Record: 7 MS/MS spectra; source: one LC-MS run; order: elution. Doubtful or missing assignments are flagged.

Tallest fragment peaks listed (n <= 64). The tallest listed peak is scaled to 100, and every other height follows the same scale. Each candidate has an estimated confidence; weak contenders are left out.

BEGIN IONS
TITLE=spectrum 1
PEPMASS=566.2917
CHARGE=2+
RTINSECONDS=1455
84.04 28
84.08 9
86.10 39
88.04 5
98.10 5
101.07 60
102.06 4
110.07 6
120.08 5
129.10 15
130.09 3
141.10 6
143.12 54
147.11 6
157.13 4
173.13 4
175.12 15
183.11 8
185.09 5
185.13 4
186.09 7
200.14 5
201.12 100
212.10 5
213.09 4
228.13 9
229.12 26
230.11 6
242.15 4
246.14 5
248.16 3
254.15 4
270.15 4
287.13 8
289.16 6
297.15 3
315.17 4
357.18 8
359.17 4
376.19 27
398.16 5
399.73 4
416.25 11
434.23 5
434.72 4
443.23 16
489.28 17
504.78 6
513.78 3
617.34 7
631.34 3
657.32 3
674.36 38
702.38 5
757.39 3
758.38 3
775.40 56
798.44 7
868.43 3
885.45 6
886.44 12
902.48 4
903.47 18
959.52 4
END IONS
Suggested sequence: DLQTGQISNR, 99%
Chemical formula: C45H78N16O18
Precursor mass error: +0.7 ppm
Peak annotations: y1 = 175.12; y2 = 289.16; y3 = 376.19; y4 = 489.28; y5 = 617.34; y6 = 674.36; y7 = 775.40; y8 = 903.47; b2 = 229.12; b3 = 357.18; y3-NH3 = 359.17; y7-H2O = 757.39; y7-NH3 = 758.38; y8-H2O = 885.45; y8-NH3 = 886.44; y8-H2O 2+ = 443.23; a1 = 88.04; a2 = 201.12; internal GQ = 186.09; internal QT-H2O = 212.10; internal QT = 230.11; internal LQ = 242.15; internal QTG = 287.13; internal ISN-H2O = 297.15; internal ISN = 315.17; immonium Q-NH3 = 84.04; immonium L/I = 86.10; immonium Q = 101.07

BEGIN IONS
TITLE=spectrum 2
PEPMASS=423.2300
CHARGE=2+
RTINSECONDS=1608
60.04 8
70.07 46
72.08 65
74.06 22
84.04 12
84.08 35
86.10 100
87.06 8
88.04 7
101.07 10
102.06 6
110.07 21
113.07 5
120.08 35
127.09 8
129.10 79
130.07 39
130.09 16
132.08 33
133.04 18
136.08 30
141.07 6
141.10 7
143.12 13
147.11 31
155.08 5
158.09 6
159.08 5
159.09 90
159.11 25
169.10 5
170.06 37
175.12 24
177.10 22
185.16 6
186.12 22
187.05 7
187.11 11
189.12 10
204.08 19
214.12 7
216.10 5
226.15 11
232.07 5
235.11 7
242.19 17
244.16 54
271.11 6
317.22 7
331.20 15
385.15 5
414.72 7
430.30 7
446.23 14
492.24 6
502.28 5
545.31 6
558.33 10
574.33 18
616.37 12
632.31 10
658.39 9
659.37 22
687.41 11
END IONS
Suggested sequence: WTNLSPK, 99%
Chemical formula: C39H60N10O11
Precursor mass error: +1.4 ppm
Peak annotations: y1 = 147.11; y2 = 244.16; y3 = 331.20; y5 = 558.33; y6 = 659.37; y1-H2O = 129.10; y1-NH3 = 130.09; y2-H2O = 226.15; b3-NH3 = 385.15; parent-NH3 2+ = 414.72; immonium S = 60.04; immonium P = 70.07; immonium T = 74.06; immonium K-NH3 = 84.08; immonium L/I = 86.10; immonium N = 87.06; immonium W = 159.09

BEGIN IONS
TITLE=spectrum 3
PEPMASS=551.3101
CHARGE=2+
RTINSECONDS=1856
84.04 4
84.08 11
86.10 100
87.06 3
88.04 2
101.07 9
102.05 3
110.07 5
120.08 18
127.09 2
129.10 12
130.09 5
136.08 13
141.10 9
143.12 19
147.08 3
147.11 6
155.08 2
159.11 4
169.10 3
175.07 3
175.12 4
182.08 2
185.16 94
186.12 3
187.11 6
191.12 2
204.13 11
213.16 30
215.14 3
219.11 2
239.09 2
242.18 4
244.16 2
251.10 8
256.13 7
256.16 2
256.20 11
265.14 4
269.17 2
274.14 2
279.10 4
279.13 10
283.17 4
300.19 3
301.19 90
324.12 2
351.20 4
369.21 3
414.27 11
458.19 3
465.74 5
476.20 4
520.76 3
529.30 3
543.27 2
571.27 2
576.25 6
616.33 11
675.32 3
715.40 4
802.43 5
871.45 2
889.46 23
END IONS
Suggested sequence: LVSSVSDLPK[Carbamidomethyl], 50%
Peak annotations: y1 = 204.13; y2 = 301.19; y3 = 414.27; y4 = 529.30; y5 = 616.33; y6 = 715.40; y7 = 802.43; y8 = 889.46; b2 = 213.16; b3 = 300.19; y1-H2O = 186.12; y1-NH3 = 187.11; y2-H2O = 283.17; y8-H2O = 871.45; b4-H2O = 369.21; a2 = 185.16; internal SS-CO = 147.08; internal SS = 175.07; internal VSS-H2O = 256.13; internal VSS = 274.14; immonium L/I = 86.10; immonium D = 88.04

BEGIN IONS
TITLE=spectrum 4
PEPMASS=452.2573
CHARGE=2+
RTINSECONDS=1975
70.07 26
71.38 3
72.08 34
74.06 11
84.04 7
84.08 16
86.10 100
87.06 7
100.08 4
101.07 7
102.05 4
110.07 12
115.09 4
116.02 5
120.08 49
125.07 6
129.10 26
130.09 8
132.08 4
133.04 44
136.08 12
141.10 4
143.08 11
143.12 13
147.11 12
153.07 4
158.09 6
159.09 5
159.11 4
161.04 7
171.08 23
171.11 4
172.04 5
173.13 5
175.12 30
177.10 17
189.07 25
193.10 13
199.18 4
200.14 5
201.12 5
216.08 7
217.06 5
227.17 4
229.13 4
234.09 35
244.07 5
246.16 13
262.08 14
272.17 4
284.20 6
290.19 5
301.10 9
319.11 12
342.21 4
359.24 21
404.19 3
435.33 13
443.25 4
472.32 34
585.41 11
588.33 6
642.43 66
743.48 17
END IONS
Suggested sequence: C[Carbamidomethyl]TGLLLAR, 99%
Chemical formula: C38H70N12O11S
Precursor mass error: -0.8 ppm
Peak annotations: y1 = 175.12; y2 = 246.16; y3 = 359.24; y4 = 472.32; y5 = 585.41; y6 = 642.43; y7 = 743.48; b2 = 262.08; b3 = 319.11; y1-NH3 = 158.09; y2-NH3 = 229.13; y3-NH3 = 342.21; b2-H2O = 244.07; b3-H2O = 301.10; a1 = 133.04; a2 = 234.09; parent-H2O 2+ = 443.25; internal GL-CO = 143.12; internal GL = 171.11; internal LL-CO = 199.18; internal LL = 227.17; internal GLL = 284.20; immonium T = 74.06; immonium L/I = 86.10

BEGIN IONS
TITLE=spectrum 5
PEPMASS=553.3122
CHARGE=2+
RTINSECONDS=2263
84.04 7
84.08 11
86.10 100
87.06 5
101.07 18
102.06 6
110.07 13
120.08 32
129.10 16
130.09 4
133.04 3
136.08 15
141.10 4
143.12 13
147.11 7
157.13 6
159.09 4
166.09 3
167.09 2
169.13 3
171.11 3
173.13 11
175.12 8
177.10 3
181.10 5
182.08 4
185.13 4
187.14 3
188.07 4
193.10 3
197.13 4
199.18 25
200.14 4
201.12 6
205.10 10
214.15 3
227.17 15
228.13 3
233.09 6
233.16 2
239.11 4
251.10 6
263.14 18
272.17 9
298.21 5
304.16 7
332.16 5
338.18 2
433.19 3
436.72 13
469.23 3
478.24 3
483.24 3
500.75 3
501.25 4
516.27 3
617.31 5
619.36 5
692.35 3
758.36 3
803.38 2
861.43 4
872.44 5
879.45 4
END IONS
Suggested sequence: LLALGHHTPF, 40%
Peak annotations: y1 = 166.09; y2 = 263.14; y4 = 501.25; y8 = 879.45; b2 = 227.17; b3 = 298.21; y4-H2O = 483.24; y8-H2O = 861.43; a2 = 199.18; internal LG-CO = 143.12; internal LA-CO = 157.13; internal LG = 171.11; internal LA = 185.13; internal HT = 239.11; internal GHHT = 433.19; immonium L/I = 86.10; immonium H = 110.07; immonium F = 120.08

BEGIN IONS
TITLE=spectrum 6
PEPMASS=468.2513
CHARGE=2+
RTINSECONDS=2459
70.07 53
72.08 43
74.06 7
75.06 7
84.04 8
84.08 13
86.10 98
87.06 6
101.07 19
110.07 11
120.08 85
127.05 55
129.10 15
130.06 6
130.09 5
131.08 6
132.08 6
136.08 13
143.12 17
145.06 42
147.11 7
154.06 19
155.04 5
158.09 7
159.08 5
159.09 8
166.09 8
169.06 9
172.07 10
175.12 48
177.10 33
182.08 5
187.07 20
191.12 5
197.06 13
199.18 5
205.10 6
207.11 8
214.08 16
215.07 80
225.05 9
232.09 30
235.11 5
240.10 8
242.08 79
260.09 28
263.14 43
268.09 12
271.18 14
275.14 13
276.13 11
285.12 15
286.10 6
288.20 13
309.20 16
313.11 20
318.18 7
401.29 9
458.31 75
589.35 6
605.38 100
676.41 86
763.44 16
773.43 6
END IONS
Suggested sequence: [Carbamidomethyl]-DSAFGLLR, 85%; alternatively D[Carbamidomethyl]SAFGLLR, 5%
Positional isomers that this scan does not fully resolve.
Chemical formula: C41H66N12O13
Precursor mass error: +0.9 ppm
Peak annotations under the best match: y1 = 175.12; y2 = 288.20; y3 = 401.29; y4 = 458.31; y5 = 605.38; y6 = 676.41; y7 = 763.44; b2 = 260.09; y1-NH3 = 158.09; y2-NH3 = 271.18; b2-H2O = 242.08; b3-H2O = 313.11; a1 = 145.06; a2 = 232.09; internal SA-CO = 131.08; internal SA = 159.08; internal FG-CO = 177.10; internal FG = 205.10; internal AFG = 276.13; internal FGL = 318.18; immonium L/I = 86.10; immonium F = 120.08

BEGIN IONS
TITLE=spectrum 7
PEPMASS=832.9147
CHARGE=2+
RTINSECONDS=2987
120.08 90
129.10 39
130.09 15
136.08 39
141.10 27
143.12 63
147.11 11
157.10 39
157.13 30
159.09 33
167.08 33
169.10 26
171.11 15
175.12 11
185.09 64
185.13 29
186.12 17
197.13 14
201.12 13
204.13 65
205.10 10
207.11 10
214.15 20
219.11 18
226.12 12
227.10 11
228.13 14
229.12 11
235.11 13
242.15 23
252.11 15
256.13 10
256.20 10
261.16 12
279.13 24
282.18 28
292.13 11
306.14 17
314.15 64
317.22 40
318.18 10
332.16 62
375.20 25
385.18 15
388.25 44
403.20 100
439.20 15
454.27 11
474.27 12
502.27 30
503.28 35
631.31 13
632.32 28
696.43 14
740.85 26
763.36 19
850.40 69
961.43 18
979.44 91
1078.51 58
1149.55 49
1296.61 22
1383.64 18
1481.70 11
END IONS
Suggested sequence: unknown

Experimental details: Protein digestion was performed with trypsin. Method used for fragmentation: HCD.